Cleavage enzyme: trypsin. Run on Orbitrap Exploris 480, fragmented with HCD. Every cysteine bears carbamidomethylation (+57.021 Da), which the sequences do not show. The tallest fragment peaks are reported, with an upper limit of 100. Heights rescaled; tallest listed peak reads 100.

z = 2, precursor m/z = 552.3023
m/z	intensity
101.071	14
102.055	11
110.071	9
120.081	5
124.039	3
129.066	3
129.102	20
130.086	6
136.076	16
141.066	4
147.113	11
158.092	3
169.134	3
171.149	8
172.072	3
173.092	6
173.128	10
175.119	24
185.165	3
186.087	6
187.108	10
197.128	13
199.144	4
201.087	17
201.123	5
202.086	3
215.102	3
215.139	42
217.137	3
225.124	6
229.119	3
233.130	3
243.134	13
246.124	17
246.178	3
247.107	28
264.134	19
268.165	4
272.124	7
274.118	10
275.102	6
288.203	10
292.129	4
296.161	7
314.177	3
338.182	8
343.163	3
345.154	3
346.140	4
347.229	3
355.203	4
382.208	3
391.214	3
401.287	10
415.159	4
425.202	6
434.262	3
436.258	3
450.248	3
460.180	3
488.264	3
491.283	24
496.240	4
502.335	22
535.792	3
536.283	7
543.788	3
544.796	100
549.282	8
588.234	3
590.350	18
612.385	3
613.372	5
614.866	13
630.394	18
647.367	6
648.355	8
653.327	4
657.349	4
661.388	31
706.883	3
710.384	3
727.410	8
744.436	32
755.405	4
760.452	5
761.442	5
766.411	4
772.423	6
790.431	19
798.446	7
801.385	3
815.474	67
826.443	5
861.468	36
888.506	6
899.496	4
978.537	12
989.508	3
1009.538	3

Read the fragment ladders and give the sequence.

Converting the precursor at m/z 552.3023 (2+) to neutral mass gives 1102.590 Da.

y series from the C-terminal end, starting value H2O + H+ (19.018):
y1 147.113: +128.095 = K
y2 246.178: +99.065 = V
y3 347.229: +101.051 = T
y4 434.262: +87.033 = S
y5 491.283: +57.021 = G
y6 590.350: +99.067 = V
y7 661.388: +71.038 = A
y8 790.431: +129.043 = E
y9 861.468: +71.037 = A
From: last y ion; to: whole peptide (MH+); difference: 242.13 = maybe E + L/I, or K + N; order not shown

That gives <gap 242.13>AEAVGSTVK; these steps do not settle the rest.

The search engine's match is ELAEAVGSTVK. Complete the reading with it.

242.13 = EL (calculated 242.127)
The whole peptide comes to 1102.587 Da, against 1102.590 measured.

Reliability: very strong, 99%
Peak annotations:
y1	147.113
y2	246.178
y3	347.229
y4	434.262
y5	491.283
y6	590.350
y7	661.388
y8	790.431
y9	861.468
b2	243.134
y1-H2O	129.102
y1-NH3	130.086
y8-H2O	772.423
b2-H2O	225.124
b3-H2O	296.161
b4-H2O	425.202
b5-H2O	496.240
a1	102.055
a2	215.139
parent-NH3²⁺	543.788
internal-AEA	272.124